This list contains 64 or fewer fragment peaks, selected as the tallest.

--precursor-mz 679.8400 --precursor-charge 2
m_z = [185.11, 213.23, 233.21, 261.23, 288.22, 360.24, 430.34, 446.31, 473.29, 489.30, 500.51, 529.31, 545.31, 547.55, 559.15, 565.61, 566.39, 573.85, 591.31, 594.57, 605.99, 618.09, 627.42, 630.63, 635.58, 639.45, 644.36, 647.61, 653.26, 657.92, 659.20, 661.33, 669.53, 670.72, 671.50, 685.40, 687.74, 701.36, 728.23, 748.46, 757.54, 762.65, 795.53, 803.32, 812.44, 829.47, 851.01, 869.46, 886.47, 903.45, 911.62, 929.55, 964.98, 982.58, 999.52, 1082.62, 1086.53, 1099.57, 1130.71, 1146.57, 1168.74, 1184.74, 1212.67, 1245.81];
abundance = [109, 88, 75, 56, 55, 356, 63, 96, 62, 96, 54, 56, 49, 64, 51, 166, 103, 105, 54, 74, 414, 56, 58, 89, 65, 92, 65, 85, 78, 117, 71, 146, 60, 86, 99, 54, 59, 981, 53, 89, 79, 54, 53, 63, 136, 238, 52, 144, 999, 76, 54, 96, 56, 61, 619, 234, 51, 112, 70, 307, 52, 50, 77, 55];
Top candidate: LVM(ox)IGQPDQEGR - 0.99
Monoisotopic mass: 1357.6660 Da; Error: -0.4 ppm; Intensity explained: 55%; Bond coverage: 7 of 11; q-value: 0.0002
Peak annotations: {"y4+": 489.30, "y6+ +PD": 701.36, "y7+ +Q": 829.47, "y8+ +G": 886.47, "y9+ +I": 999.52, "y9++": 500.51, "y10+ +M(ox)": 1146.57, "y10++": 573.85, "b2+ +LV": 213.23, "b3+ +M(ox)": 360.24, "b4+ +I": 473.29, "b11+": 1184.74, "y7-NH3+": 812.44, "y8-NH3+": 869.46, "y9-NH3+": 982.58, "a2+": 185.11, "a10+": 1099.57, "prec-H2O++": 670.72}

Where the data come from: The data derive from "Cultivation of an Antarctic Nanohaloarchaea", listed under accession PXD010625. Sample conditions: run type: fraction series; organism: Candidatus Nanohaloarchaeum antarcticus with Halorubrum lacusprofundi (enrichment co-culture); material: cells (whole cell protein extract); extract: SDS-PAGE gel slice, in-gel trypsin digest; fraction: gel slice 95-175 kDa. The digest was prepared with trypsin. The instrument was Orbitrap Fusion Lumos. Fragments were measured at unit resolution, so match them within 0.5 m/z.